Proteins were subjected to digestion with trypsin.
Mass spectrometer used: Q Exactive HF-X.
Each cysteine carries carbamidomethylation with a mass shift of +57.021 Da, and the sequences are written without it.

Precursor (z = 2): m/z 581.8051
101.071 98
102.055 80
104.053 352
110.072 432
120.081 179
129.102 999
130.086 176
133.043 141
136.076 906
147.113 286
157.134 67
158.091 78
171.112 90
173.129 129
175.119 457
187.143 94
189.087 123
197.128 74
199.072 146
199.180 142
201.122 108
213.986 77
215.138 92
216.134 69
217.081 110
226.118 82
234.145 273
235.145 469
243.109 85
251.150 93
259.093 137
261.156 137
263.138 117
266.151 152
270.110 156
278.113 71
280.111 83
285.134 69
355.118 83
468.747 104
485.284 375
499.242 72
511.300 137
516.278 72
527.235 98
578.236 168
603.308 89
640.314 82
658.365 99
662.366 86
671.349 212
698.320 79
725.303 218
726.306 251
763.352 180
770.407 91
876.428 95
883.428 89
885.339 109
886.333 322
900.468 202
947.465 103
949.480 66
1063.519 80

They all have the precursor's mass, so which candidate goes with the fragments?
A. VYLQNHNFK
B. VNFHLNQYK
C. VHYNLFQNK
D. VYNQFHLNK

Option: D; peptide: VYNQFHLNK. Number of matched b and y ions: 4 for A, 3 for B, 3 for C and 7 for D.

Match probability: 99%
Annotation: 101.071 imm Q; 110.072 imm H; 120.081 imm F; 129.102 y1-H2O; 130.086 y1-NH3; 136.076 imm Y; 147.113 y1; 235.145 a2; 261.156 y2; 263.138 b2; 511.300 y4; 527.235 internal-NQFH; 658.365 y5; 900.468 y7; 1063.519 y8